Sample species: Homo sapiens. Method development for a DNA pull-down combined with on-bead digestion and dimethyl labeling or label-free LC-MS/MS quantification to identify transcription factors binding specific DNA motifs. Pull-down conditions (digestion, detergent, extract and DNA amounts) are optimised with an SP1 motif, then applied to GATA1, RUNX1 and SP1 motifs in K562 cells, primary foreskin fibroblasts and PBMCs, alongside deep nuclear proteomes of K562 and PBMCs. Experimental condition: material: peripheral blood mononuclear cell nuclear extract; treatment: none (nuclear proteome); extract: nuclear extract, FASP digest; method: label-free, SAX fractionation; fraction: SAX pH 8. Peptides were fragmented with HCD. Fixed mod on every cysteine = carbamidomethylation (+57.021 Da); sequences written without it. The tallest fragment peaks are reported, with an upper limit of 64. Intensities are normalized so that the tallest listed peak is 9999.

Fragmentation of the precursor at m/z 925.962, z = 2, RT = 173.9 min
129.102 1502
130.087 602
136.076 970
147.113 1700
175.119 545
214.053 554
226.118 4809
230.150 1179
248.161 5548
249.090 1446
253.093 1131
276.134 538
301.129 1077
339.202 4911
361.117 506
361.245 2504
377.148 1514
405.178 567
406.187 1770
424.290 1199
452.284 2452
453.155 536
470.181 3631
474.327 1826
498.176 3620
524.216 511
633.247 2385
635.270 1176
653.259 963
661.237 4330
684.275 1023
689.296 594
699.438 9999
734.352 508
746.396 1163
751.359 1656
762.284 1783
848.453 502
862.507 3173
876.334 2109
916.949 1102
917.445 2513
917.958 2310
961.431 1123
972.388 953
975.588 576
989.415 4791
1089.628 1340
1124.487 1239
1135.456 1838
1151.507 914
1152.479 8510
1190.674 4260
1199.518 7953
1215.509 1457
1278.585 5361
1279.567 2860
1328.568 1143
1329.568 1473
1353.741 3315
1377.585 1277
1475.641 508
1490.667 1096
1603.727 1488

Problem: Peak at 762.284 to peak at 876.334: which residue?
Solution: A gap of 114.050 fits asparagine (N), residue mass 114.043.

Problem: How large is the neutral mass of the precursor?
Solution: With 1.00728 as the proton mass, (m/z − 1.00728) × 2 = 1849.909 Da.

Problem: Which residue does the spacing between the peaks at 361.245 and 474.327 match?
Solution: The match is leucine or isoleucine (L/I): gap 113.082, residue mass 113.084.

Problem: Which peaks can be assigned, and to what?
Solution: 147.113 (y1 +K); 248.161 (y2 +T); 361.245 (y3 +I); 474.327 (y4 +L); 699.438 (y6 +PQ); 862.507 (y7 +Y); 975.588 (y8 +L); 1089.628 (y9 +N); 1190.674 (y10 +T); 1353.741 (y11 +Y); 361.117 (b3 +MND); 498.176 (b4 +H); 661.237 (b5 +Y); 762.284 (b6 +T); 876.334 (b7 +N); 989.415 (b8 +L); 1152.479 (b9 +Y); 1377.585 (b11 +PQ); 689.296 (b11^2); 1490.667 (b12 +L); 129.102 (y1-18); 130.087 (y1-17); 230.150 (y2-18); 972.388 (b8-17); 1135.456 (b9-17); 470.181 (a4); 633.247 (a5); 1124.487 (a9); 916.949 (precursor-18^2); 917.445 (precursor-17^2); 226.118 (int PQ); 253.093 (int DH); 301.129 (int HY); 339.202 (int PQL); 452.284 (int PQLI); 136.076 (imm. Y)

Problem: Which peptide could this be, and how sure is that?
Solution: MNDHYTNLYPQLITK
Conf.: 99%
Alternatives: n/a

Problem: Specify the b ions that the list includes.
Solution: b3, b4, b5, b6, b7, b8, b9, b11 and b12.

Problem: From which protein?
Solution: Phospholipase B-like 1 (PLBD1, Q6P4A8), residues 114 to 128.

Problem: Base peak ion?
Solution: m/z: 699.438 | Ion: y6 | Description: the last 6 residues (PQLITK), charge 1+

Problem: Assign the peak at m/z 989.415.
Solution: m/z 989.415 is assigned as b8, that is, the first 8 residues (MNDHYTNL), charge 1+.